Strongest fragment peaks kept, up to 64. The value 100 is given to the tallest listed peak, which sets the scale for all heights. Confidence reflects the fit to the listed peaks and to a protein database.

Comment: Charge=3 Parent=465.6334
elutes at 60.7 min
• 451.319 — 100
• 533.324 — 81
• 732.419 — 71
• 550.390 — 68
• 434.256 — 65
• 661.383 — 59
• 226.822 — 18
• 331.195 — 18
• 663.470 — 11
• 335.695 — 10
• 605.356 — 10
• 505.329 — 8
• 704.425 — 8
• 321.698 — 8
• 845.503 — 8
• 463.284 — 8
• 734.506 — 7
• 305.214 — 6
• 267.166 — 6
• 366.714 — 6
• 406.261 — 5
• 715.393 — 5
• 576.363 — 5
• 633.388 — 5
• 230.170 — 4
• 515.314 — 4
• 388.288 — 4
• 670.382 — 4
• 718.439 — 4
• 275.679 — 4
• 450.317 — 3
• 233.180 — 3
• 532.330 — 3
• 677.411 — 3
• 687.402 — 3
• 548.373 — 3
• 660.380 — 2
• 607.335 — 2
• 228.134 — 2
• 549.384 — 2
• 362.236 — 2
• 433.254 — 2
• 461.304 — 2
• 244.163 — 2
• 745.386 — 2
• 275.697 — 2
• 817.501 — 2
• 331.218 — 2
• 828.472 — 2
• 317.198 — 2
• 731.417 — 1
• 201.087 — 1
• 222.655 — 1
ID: (tmtpro)-EVQALVK(tmtpro)
Match confidence: 0.50
Could also be: (tmtpro)-EVQAIVK(tmtpro) (0.50)
Precursor neutral mass: 1393.878 Da
Fragment assignments (best match): [(228.134, "int(VQ)"), (275.697, "y2++"), (305.214, "whole tag"), (406.261, "a1"), (434.256, "b1"), (451.319, "y1"), (505.329, "a2"), (515.314, "b2-H2O"), (533.324, "b2"), (550.390, "y2"), (633.388, "a3"), (661.383, "b3"), (663.470, "y3"), (704.425, "a4"), (715.393, "b4-NH3"), (732.419, "b4"), (734.506, "y4"), (828.472, "b5-NH3"), (845.503, "b5")]

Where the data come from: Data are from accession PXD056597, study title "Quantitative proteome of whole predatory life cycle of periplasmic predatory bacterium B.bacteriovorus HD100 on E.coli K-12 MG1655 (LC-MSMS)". Source organism: Bdellovibrio bacteriovorus HD100. The enzyme used for digestion was trypsin. Acquired on Orbitrap Fusion Lumos.